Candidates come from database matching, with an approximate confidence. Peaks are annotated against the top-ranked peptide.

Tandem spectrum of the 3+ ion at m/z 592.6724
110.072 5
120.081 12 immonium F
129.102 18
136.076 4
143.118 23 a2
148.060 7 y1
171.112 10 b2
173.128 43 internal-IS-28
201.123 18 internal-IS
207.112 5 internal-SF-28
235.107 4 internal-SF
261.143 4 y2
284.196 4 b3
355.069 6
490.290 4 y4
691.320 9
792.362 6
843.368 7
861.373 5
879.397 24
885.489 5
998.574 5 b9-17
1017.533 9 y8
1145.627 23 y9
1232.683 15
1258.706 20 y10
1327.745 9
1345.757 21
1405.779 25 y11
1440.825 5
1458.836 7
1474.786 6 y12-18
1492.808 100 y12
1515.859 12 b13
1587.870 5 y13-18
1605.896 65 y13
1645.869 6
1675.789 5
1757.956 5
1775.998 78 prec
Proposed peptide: GLISFIKQQRDTKLE, high
Calculated mass: 1774.9941 Da
Mass error: +0.7 ppm
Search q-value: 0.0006
From protein: Glucose-6-phosphate isomerase (Gpi, P06745)
Protein positions: 544-558
Organism: Mus musculus
Neutral mass: 1774.995 Da

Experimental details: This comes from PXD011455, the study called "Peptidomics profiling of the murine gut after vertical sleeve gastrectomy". The sample was taken from Mus musculus. Conditions of this sample: extract: 80% acetonitrile supernatant, HLB solid phase extraction, reduced and alkylated peptides. No protease step here; the peptides were measured undigested. Spectra from Q Exactive.